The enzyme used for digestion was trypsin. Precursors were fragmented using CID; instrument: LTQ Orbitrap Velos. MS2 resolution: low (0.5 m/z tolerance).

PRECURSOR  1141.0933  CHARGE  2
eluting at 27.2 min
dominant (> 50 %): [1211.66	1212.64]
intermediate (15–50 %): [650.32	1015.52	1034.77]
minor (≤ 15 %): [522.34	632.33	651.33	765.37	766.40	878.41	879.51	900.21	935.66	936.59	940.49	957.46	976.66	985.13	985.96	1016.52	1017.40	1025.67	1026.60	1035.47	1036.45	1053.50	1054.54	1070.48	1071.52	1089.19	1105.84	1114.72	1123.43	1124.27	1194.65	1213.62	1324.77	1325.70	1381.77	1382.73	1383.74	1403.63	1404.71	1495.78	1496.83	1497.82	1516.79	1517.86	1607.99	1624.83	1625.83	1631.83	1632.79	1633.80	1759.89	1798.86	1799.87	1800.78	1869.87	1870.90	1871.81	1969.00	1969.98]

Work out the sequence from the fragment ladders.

The uncharged mass of the precursor at m/z 1141.0933 (2+) is 2280.172 Da.

y series | from C-terminus | start H2O + H+ (19.018):
y 522.34: +503.32 = residues not identified by this step
y 650.32: +127.98 = K/Q
y 765.37: +115.05 = D
y 878.41: +113.04 = L/I
y 1015.52: +137.11 = H
y 1114.72: +99.20 = V
y 1211.66: +96.94 = P
y 1324.77: +113.11 = L/I
y 1381.77: +57.00 = G
y 1495.78: +114.01 = N
y 1624.83: +129.05 = E
y 1798.86: +174.03 = tentatively S + S
y 1869.87: +71.01 = A
y 1969.00: +99.13 = V
Step from the last y ion to MH+: 312.18 = tentatively R + R

b ions: N-terminus first, starting mass one proton (1.007):
b 957.46: +956.45 = residues not identified by this step
b 1070.48: +113.02 = L/I
b 1403.63: +333.15 = maybe F + W, or M(+15.99) + W; order not shown
b 1516.79: +113.16 = L/I
b 1631.83: +115.04 = D
b 1759.89: +128.06 = K/Q
Delta (MH+ - H2O - last b): 503.28 = residues not identified by this step

What the steps support is {312.18}VA{174.03}ENGLPVHLD(K/Q){503.32}; they leave the rest open. Mass does not tell L from I, so L stands for either.

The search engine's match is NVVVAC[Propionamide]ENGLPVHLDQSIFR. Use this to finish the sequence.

NVV weighs 312.180, for the gap of 312.18.
C[Propionamide] weighs 174.046, for the gap of 174.03.
SIFR weighs 503.286, for the gap of 503.32.
Total: 2280.168 Da calculated, 2280.172 Da from the precursor.

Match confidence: 90%
Matched peaks:
522.34 → y(4)
632.33 → y(5)-H2O
650.32 → y(5)
651.33 → y(5)+i
765.37 → y(6)
766.40 → y(6)+i
878.41 → y(7)
879.51 → y(7)+i
935.66 → y(16)²⁺
940.49 → b(9)-NH3
957.46 → b(9)
985.13 → y(17)²⁺
1015.52 → y(8)
1016.52 → y(8)+i
1034.77 → y(18)²⁺
1053.50 → b(10)-NH3
1054.54 → b(10)-NH3+i
1070.48 → b(10)
1071.52 → b(10)+i
1114.72 → y(9)
1194.65 → y(10)-NH3
1211.66 → y(10)
1212.64 → y(10)+i
1324.77 → y(11)
1325.70 → y(11)+i
1381.77 → y(12)
1382.73 → y(12)+i
1403.63 → b(13)
1404.71 → b(13)+i
1495.78 → y(13)
1496.83 → y(13)+i
1516.79 → b(14)
1517.86 → b(14)+i
1624.83 → y(14)
1625.83 → y(14)+i
1631.83 → b(15)
1632.79 → b(15)+i
1759.89 → b(16)
1798.86 → y(15)
1799.87 → y(15)+i
1869.87 → y(16)
1870.90 → y(16)+i
1969.00 → y(17)
1969.98 → y(17)+i